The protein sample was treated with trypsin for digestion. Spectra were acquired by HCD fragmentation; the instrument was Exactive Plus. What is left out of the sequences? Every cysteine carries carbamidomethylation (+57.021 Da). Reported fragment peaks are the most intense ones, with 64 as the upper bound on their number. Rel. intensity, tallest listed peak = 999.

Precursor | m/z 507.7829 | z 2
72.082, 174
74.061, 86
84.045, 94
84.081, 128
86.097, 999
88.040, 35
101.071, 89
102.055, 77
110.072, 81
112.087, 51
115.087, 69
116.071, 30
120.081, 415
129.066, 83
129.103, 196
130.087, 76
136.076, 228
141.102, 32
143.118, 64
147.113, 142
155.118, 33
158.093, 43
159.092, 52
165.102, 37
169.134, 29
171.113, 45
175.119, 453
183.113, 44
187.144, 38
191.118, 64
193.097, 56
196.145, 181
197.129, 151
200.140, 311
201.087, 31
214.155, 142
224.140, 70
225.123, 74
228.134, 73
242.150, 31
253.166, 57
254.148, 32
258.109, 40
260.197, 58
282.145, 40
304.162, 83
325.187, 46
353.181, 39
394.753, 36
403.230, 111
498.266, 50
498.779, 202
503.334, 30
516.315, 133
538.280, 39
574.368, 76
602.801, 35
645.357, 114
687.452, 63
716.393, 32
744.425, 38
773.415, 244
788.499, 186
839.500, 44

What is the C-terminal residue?
R = arginine.

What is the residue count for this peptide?
A total of 9 residues.

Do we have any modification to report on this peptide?
Nope.

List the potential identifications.
QLGAELVER
Match confidence: 99%

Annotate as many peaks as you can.
86.097 immonium L/I | 175.119 y1+ | 773.415 y7+ | 498.779 precursor-H2O++ | 72.082 immonium V | 214.155 a2+ | 516.315 y4+ | 645.357 y5+ | 403.230 y3+ | 84.045 immonium E-H2O | 101.071 a1+ | 304.162 y2+ | 129.066 GA internal | 102.055 immonium E | 225.123 b2-NH3+ | 224.140 b2-H2O+ | 143.118 LG-CO internal | 112.087 immonium R-NH3 | 171.113 LG internal | 158.093 y1-NH3+ | 258.109 GAE internal | 282.145 b3-NH3+ | 353.181 b4-NH3+ | 716.393 y6+ | 201.087 AE internal | 242.150 b2+
Likely also present: NITLASLKR/2 at m/z 508.32, with 228.134 b2+ | 503.334 y4+ | 574.368 y5+ | 687.452 y6+ | 788.499 y7+